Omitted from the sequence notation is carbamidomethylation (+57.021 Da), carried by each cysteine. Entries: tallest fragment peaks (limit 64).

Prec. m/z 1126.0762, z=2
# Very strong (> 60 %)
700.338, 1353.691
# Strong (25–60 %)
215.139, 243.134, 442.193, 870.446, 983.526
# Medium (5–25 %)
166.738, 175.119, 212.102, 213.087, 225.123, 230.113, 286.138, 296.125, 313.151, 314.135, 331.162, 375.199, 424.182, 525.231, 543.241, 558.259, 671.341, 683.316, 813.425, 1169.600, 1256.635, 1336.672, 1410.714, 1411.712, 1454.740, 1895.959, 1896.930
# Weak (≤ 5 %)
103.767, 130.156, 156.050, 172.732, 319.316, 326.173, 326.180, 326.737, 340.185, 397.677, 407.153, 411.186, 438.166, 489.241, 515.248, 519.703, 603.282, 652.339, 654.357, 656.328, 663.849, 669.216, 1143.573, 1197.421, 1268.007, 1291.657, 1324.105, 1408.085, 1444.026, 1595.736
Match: ELLPDTQTPSWLGLPNNAER
P(correct): 0.99
Modified residues: none | Formula: C99H155N27O33 | Calculated monoisotopic mass: 2250.1281 Da | Explained intensity: 77% | Cleavages seen: 13 of 19 | Organism: Homo sapiens | Observed mass: 2250.138 Da
Peak annotations:
- 1353.691: y(12)
- 700.338: y(6)
- 870.446: y(8)
- 215.139: a(2)
- 983.526: y(9)
- 243.134: b(2)
- 442.193: internal-PDTQ
- 314.135: internal-PDT
- 213.087: internal-PD
- 543.241: internal-PDTQT
- 175.119: y(1)
- 331.162: internal-TQT
- 1454.740: y(13)
- 296.125: internal-PDT-H2O
- 1169.600: y(10)
- 683.316: y(6)-NH3
- 313.151: internal-TQT-H2O
- 1256.635: y(11)
- 230.113: internal-TQ
- 1336.672: y(12)-NH3
- 212.102: internal-PN
- 813.425: y(7)
- 375.199: y(3)
- 225.123: b(2)-H2O
- 286.138: internal-TPS
- 326.173: internal-LPD
- 603.282: y(5)
- 654.357: internal-PSWLGL
- 489.241: y(4)

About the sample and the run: The sample was sourced from Homo sapiens. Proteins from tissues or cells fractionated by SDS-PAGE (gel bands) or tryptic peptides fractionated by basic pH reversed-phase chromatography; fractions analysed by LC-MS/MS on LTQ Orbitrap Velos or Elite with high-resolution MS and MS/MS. Experimental condition: clinical group: histologically normal; time: adult; material: lung; extract: basic reversed-phase peptide fractionation; method: basic reversed-phase fractionation, LTQ Orbitrap Velos; fraction: 15. Which fragmentation method? HCD.